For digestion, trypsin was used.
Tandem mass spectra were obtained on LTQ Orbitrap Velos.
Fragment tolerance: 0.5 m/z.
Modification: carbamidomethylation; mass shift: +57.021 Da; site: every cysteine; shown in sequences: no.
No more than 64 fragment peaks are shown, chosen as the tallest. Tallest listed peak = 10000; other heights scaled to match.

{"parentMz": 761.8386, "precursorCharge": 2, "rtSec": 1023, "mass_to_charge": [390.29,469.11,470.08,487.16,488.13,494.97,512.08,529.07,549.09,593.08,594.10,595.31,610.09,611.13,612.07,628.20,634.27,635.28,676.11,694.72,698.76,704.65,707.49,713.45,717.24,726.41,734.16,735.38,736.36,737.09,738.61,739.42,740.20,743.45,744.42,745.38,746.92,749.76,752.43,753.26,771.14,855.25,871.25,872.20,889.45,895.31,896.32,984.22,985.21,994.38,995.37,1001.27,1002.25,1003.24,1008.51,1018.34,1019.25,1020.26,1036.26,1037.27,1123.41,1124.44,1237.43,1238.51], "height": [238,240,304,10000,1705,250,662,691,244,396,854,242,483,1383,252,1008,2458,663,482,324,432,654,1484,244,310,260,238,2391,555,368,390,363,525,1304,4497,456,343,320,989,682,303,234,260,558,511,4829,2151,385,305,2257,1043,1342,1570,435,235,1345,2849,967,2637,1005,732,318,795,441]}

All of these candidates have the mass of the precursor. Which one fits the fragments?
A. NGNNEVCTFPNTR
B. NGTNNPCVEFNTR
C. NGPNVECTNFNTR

A, that is, NGNNEVCTFPNTR. Matched b and y ions stand at 14 for A, 4 for B and 8 for C.

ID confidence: high, 99%
Fragment annotation: 469.11 (y4-H2O), 470.08 (y4-NH3), 487.16 (y4), 488.13 (y4 13C), 512.08 (b5-NH3), 529.07 (b5), 611.13 (b6-NH3), 612.07 (b6-NH3 13C), 628.20 (b6), 634.27 (y5), 635.28 (y5 13C), 717.24 (y6-H2O), 735.38 (y6), 736.36 (y6 13C), 771.14 (b7-NH3), 871.25 (b8-H2O), 872.20 (b8-NH3), 895.31 (y7), 896.32 (y7 13C), 994.38 (y8), 995.37 (y8 13C), 1018.34 (b9-H2O), 1019.25 (b9-NH3), 1020.26 (b9-NH3 13C), 1036.26 (b9), 1037.27 (b9 13C), 1123.41 (y9), 1124.44 (y9 13C), 1237.43 (y10), 1238.51 (y10 13C)